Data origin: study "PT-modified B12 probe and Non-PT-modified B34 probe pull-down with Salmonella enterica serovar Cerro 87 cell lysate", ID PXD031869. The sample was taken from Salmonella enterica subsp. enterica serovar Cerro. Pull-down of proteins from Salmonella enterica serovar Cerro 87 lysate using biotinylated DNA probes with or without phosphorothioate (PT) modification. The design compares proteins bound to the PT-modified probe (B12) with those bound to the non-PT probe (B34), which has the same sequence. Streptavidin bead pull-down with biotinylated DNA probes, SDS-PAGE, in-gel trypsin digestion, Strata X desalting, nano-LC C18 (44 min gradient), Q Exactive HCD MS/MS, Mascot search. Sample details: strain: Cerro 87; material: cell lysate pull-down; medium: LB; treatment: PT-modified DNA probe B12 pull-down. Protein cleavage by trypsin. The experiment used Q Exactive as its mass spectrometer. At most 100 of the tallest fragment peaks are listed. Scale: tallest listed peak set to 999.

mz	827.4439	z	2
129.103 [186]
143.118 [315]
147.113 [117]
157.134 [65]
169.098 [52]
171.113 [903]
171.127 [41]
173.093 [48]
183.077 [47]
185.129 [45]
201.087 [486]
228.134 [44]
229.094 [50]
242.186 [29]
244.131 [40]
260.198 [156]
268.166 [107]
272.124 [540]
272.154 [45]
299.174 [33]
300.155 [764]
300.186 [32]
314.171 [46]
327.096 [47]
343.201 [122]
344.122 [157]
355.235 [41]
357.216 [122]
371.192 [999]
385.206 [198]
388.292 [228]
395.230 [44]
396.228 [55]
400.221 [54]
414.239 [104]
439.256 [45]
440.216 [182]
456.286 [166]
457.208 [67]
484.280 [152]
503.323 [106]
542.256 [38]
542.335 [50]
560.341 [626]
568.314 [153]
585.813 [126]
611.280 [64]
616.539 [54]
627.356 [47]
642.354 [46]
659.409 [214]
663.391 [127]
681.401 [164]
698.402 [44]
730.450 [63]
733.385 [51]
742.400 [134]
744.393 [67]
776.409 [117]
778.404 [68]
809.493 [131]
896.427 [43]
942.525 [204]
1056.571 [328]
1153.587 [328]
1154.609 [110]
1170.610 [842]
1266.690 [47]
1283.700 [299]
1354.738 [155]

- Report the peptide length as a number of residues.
  Number of residues: 16.

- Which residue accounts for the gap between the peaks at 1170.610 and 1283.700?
  Observed 113.090, residue mass 113.084, matched to leucine or isoleucine (L/I).

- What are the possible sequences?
  #1 VAEAINNDPAVGDKLK, near certain

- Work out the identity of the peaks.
  371.192 (b4+); 171.113 (b2+); 1170.610 (y11+); 300.155 (b3+); 560.341 (y5+); 272.124 (int AEA); 201.087 (int AE); 1153.587 (y11-NH3+); 1056.571 (y10+); 143.118 (a2+); 1283.700 (y12+); 388.292 (y3+); 659.409 (y6+); 942.525 (y9+); 385.206 (int AEAI); 129.103 (y1-H2O+); 440.216 (int PAVGD); 456.286 (a5+); 344.122 (int NND); 260.198 (y2+); 1354.738 (y13+); 568.314 (int PAVGDK); 484.280 (b5+); 742.400 (y14++); 809.493 (y8-H2O+); 585.813 (y11++); 357.216 (int DKL); 343.201 (a4+); 147.113 (y1+); 268.166 (int PAV); 503.323 (y4+); 414.239 (int GDKL); 457.208 (int INND); 157.134 (int AI-CO); 730.450 (y7+); 400.221 (int VGDK); 169.098 (int PA); 733.385 (y14-H2O++); 542.335 (y5-H2O+); 229.094 (int NN); 173.093 (int AE-CO); 1266.690 (y12-NH3+); 183.077 (int AE-H2O); 314.171 (int EAI); 642.354 (y12++); 185.129 (int AI); 228.134 (int IN); 244.131 (int DK); 299.174 (int AIN); 242.186 (y2-H2O+)

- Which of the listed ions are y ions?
  y1, y2, y3, y4, y5, y6, y7, y9, y10, y11, y12, y13 and y14.

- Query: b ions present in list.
  b2, b3, b4 and b5.